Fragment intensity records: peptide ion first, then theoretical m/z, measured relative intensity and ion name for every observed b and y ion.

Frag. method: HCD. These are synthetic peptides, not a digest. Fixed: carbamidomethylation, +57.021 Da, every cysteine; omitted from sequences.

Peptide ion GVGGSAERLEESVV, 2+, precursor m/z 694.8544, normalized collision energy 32
118.086 16 y(1)
157.097 54 b(2)
214.119 16 b(3)
217.155 32 y(2)
271.140 8 b(4)
358.172 3 b(5)
429.209 3 b(6)
478.743 10 b(10)²⁺
543.265 10 b(11)²⁺
558.252 14 b(7)
586.781 16 b(12)²⁺
714.353 14 b(8)
827.437 16 b(9)
831.457 9 y(7)
956.480 41 b(10)
960.500 16 y(8)
1031.537 23 y(9)
1085.522 47 b(11)
1118.569 15 y(10)
1172.554 100 b(12)
1175.590 9 y(11)
1232.612 75 y(12)
1271.623 15 b(13)

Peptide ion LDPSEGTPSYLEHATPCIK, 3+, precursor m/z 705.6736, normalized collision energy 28
147.113 20 y(1)
229.118 33 b(2)
326.171 7 b(3)
413.716 14 y(7)²⁺
478.237 5 y(8)²⁺
517.280 29 y(4)
618.328 15 y(5)
689.365 22 y(6)
708.353 100 y(12)²⁺
758.877 22 y(13)²⁺
787.388 54 y(14)²⁺
826.424 29 y(7)
851.909 47 y(15)²⁺
895.425 71 y(16)²⁺
943.951 60 y(17)²⁺
1068.551 6 y(9)
1415.699 16 y(12)

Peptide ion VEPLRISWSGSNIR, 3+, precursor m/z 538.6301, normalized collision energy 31
175.119 2 y(1)
229.118 12 b(2)
245.143 1 y(4)²⁺
273.653 1 y(5)²⁺
288.203 1 y(2)
317.169 1 y(6)²⁺
402.246 1 y(3)
489.278 2 y(4)
546.299 6 y(5)
588.318 2 y(10)²⁺
633.331 6 y(6)
644.860 4 y(11)²⁺
693.386 100 y(12)²⁺
757.907 5 y(13)²⁺
795.472 1 b(7)
819.411 1 y(7)
906.443 1 y(8)
1019.527 1 y(9)
1212.637 1 b(11)

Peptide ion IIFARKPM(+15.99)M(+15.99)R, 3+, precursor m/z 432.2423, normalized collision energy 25
175.119 1 y(1)
227.175 9 b(2)
283.625 1 y(4)²⁺
322.154 1 y(2)
347.672 1 y(5)²⁺
374.244 1 b(3)
425.723 1 y(6)²⁺
461.241 6 y(7)²⁺
469.190 1 y(3)
534.776 100 y(8)²⁺
566.242 1 y(4)
591.318 29 y(9)²⁺
694.337 1 y(5)
729.477 1 b(6)

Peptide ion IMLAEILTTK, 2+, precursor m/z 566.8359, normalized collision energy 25
147.113 2 y(1)
245.132 62 b(2)
248.160 2 y(2)
349.208 8 y(3)
352.713 1 y(6)²⁺
358.216 12 b(3)
388.232 1 y(7)²⁺
429.253 3 b(4)
444.774 8 y(8)²⁺
462.292 5 y(4)
510.294 6 y(9)²⁺
558.296 3 b(5)
575.376 7 y(5)
671.380 3 b(6)
704.419 18 y(6)
775.456 41 y(7)
784.464 1 b(7)
888.540 100 y(8)
1019.581 16 y(9)